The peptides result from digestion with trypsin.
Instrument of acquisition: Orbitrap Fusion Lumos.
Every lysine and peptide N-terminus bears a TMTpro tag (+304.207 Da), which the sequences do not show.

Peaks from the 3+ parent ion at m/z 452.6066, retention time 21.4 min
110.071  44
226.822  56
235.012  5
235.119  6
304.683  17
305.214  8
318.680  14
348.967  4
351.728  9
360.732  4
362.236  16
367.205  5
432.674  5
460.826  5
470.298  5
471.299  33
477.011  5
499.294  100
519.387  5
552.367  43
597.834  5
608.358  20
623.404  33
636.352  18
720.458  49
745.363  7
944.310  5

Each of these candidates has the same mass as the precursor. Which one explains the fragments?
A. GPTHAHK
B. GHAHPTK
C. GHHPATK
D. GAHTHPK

Answer: C
Matched b and y ion counts: 1 for A, 3 for B, 9 for C and 1 for D.

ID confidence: almost certain
Identified fragments: 499.294 b2, 720.458 y4, 110.071 immonium H, 552.367 y2, 471.299 a2, 623.404 y3, 608.358 a3, 636.352 b3, 362.236 b1, 318.680 b3++, 351.728 y4-H2O++, 305.214 cleaved tag, 235.119 internal HP, 367.205 b4++, 360.732 y4++